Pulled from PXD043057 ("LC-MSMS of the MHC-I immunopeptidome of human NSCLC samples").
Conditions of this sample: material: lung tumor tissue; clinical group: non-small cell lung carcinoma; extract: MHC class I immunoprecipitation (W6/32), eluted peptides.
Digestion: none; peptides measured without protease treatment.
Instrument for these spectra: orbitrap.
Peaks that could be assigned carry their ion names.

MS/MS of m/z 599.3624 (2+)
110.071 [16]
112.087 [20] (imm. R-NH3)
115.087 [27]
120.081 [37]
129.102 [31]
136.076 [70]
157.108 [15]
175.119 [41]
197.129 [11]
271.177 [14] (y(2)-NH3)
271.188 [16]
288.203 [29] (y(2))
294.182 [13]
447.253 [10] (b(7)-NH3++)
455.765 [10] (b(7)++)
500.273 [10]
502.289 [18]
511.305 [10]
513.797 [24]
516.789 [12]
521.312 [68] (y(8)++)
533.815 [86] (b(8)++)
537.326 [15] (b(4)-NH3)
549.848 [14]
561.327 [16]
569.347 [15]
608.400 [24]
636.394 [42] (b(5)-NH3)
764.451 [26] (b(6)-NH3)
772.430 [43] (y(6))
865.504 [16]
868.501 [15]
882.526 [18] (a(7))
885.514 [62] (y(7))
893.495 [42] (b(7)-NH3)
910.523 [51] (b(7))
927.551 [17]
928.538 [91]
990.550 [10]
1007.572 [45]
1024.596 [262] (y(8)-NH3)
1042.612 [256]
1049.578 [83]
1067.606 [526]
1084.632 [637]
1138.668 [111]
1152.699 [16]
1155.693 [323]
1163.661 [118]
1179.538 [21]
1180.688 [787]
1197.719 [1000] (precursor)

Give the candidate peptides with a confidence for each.
RRLQVQERL
Certainty: 99%
Also possible: none close